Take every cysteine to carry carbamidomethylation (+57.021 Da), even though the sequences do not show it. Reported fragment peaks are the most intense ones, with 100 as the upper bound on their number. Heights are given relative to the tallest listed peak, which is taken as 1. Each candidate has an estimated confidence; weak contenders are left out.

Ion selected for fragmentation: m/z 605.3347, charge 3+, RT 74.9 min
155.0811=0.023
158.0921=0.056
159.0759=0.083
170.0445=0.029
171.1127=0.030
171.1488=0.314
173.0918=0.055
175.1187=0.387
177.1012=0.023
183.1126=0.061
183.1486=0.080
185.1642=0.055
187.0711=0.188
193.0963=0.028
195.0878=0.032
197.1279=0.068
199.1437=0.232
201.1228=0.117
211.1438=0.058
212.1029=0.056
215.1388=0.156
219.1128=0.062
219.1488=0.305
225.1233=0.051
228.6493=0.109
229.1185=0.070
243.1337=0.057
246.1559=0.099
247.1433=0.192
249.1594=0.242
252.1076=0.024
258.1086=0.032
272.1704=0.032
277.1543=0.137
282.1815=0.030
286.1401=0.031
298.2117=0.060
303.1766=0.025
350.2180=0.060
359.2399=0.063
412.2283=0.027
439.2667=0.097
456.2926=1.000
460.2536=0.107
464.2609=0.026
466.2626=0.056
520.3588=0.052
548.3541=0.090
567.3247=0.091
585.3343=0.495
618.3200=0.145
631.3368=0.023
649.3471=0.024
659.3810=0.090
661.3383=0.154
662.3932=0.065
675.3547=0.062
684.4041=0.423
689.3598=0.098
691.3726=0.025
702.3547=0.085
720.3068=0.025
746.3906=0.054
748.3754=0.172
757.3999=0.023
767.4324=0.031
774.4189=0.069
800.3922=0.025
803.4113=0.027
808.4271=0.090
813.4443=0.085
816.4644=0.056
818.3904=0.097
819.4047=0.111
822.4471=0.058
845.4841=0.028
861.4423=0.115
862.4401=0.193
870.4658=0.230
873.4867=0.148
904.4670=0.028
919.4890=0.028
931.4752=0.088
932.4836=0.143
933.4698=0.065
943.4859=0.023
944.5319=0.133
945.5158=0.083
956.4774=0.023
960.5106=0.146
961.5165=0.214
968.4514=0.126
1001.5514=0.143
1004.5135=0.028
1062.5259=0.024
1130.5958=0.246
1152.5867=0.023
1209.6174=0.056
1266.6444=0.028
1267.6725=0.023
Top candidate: VVVLHGGPGGAGEVEPLAR (0.99)
Formula: C80H132N24O24; Calculated monoisotopic mass: 1812.9846 Da; Mass error: -1.3 ppm; Protein: AB hydrolase-1 domain-containing protein (SPO0877, Q5LV25); Precursor neutral mass: 1812.982 Da
Ion assignments: internal-GP (155.0811); y1-17 (158.0921); internal-GE-28 (159.0759); a2 (171.1488); y1 (175.1187); internal-PL-28 (183.1486); internal-GE (187.0711); internal-HG (195.0878); b2 (199.1437); internal-EV-28 (201.1228); internal-PL (211.1438); internal-GGP (212.1029); y4(2+) (228.6493); internal-EV (229.1185); y2 (246.1559); internal-HGG (252.1076); internal-AGE (258.1086); internal-PLA (282.1815); internal-GEV (286.1401); b3 (298.2117); internal-VLH (350.2180); y3 (359.2399); y4-17 (439.2667); y4 (456.2926); a5 (520.3588); b5 (548.3541); y5-18 (567.3247); y5 (585.3343); b7 (662.3932); y6 (684.4041); y15(2+) (702.3547); y17(2+) (808.4271); y7 (813.4443); b9 (816.4644); y8 (870.4658); b10 (873.4867); b11 (944.5319); b12 (1001.5514); b13 (1130.5958); y12 (1152.5867); y13 (1209.6174); y14 (1266.6444)

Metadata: Species in the dataset: Alteromonas macleodii and Ruegeria pomeroyi DSS-3. Sample conditions: strain: DSS-3; material: cells; medium: acetate. Cleavage enzyme: trypsin. MS used: Orbitrap Fusion.